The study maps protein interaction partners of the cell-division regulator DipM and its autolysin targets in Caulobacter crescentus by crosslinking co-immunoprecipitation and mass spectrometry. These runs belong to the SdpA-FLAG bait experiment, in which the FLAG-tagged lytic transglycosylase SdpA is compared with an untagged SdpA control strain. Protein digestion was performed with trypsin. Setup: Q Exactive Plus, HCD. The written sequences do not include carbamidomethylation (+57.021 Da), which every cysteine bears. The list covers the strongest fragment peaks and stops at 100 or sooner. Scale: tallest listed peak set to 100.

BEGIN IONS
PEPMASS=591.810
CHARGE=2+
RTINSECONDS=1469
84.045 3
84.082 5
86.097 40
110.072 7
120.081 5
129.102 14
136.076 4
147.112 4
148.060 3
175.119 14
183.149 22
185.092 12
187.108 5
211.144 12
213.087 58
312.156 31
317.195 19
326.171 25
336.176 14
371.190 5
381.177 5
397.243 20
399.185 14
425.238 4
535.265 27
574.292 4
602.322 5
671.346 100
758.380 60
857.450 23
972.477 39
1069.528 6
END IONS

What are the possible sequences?
LPDVSPAADAAR (confident)

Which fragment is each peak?
86.097 immonium L/I, 175.119 y1, 183.149 a2, 185.092 internal-SP, 187.108 internal-VS, 211.144 b2, 213.087 internal-PD, 312.156 internal-PDV, 317.195 y3, 326.171 b3, 336.176 y7(2+), 397.243 a4, 399.185 internal-PDVS, 425.238 b4, 535.265 y11(2+), 574.292 y6, 671.346 y7, 758.380 y8, 857.450 y9, 972.477 y10, 1069.528 y11

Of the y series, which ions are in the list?
y1, y3, y6, y7, y8, y9, y10 and y11.

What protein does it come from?
Conserved hypothetical cytosolic protein (CCNA_01109, A0A0H3C8N6), residues 61 to 72.